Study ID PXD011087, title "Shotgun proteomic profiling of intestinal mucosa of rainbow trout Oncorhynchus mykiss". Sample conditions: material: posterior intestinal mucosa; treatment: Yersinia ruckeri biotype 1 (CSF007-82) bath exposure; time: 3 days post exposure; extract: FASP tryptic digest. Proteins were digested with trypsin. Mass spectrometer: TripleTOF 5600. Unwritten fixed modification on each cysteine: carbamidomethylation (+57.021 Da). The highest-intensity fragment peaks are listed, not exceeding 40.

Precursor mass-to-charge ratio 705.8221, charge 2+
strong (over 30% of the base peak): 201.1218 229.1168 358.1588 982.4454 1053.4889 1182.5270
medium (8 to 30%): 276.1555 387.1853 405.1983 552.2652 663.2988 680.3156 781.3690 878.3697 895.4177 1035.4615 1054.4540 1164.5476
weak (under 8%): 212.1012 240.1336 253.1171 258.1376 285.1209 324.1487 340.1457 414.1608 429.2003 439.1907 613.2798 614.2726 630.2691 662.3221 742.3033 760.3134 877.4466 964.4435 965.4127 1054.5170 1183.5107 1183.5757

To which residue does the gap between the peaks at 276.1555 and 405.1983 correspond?
Gap of 129.0428 observed, consistent with residue mass 129.0426 for glutamate (E).

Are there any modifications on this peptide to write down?
Modifications to report: none.

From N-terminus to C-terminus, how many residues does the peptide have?
The peptide has 12 residues.

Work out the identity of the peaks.
276.1555 y2+; 405.1983 y3+; 552.2652 y4+; 680.3156 y5+; 781.3690 y6+; 895.4177 y7+; 982.4454 y8+; 1053.4889 y9+; 1182.5270 y10+; 229.1168 b2+; 358.1588 b3+; 429.2003 b4+; 630.2691 b6+; 387.1853 y3-H2O+; 662.3221 y5-H2O+; 663.2988 y5-NH3+; 964.4435 y8-H2O+; 965.4127 y8-NH3+; 1035.4615 y9-H2O+; 340.1457 b3-H2O+; 201.1218 a2+

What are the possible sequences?
* DLEASNTQFEEK (confidence 0.99)